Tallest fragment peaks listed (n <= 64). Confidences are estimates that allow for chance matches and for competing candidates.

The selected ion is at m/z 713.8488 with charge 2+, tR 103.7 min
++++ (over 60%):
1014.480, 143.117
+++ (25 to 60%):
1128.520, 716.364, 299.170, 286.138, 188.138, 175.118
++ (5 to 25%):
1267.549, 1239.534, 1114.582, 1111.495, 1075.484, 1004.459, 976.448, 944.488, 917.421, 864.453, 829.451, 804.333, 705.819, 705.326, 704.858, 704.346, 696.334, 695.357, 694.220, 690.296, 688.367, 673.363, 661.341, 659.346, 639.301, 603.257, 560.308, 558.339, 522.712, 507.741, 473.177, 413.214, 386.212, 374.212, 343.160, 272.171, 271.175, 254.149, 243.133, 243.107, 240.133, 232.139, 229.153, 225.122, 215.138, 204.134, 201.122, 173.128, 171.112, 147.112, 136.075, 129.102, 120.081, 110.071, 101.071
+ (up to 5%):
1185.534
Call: (+57.02)-LQNPEDDAIQAR, strong, 90%
Modifications: carbamidomethylation on the N-terminus
Share of listed intensity explained: 48%
Backbone bonds with an ion: 9 of 11
Stretches of unproven order: A8-I9, Q10-A11
Peak labels:
- a1, 143.12
- y9, 1014.48
- y10, 1128.52
- b2, 299.17
- y1, 175.12
- b3, 413.21
- b1, 171.11
- precursor-NH3(2+), 705.33
- y3, 374.21
- y9(2+), 507.74
- y6, 673.36
- y5, 558.34
- immonium Q, 101.07
- QN internal, 243.11
- y8, 917.42
- b5, 639.30
- a2, 271.18
- y10-NH3, 1111.50
- y11-NH3, 1239.53

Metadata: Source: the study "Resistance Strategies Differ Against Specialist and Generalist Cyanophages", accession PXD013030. Proteins were cut into peptides with trypsin. Instrument = Q Exactive; fragmentation = HCD.